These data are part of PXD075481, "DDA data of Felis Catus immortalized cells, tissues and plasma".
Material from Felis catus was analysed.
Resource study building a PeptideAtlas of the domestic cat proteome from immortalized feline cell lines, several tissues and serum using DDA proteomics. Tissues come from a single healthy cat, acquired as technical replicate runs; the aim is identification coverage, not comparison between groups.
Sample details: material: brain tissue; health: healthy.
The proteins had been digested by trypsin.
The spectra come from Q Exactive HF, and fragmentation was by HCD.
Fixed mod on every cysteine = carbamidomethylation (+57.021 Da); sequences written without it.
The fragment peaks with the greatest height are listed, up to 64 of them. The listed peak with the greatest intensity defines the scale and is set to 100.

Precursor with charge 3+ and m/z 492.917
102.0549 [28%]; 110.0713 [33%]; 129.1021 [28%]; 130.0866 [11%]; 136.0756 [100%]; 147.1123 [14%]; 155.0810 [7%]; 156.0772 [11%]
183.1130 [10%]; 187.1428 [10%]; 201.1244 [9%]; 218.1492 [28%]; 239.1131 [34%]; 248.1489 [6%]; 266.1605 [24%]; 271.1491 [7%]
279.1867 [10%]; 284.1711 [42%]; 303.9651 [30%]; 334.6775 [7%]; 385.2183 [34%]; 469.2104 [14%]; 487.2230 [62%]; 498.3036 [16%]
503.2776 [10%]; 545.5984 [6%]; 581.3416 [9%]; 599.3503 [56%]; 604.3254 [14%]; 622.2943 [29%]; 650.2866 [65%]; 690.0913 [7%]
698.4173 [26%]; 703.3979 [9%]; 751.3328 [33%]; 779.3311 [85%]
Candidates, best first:
* NRESYEVTLTHK | 0.99
Modified residues: none
Monoisotopic mass: 1475.7369 Da
Backbone bonds with an ion: 9 of 11
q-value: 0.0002
Protein: OCIA domain-containing protein 1 (OCIAD1, A0ABI7W5U7)
Precursor neutral mass: 1475.729 Da
Assignments: 147.11 is y1, 284.17 is y2, 385.22 is y3, 498.30 is y4, 599.35 is y5, 698.42 is y6, 271.15 is b2, 487.22 is b4, 650.29 is b5, 779.33 is b6, 129.10 is y1-H2O, 130.09 is y1-NH3, 266.16 is y2-H2O, 581.34 is y5-H2O, 469.21 is b4-H2O, 622.29 is a5, 751.33 is a6, 183.11 is internal VT-H2O, 201.12 is internal VT, 239.11 is internal TH, 102.05 is imm E, 110.07 is imm H, 136.08 is imm Y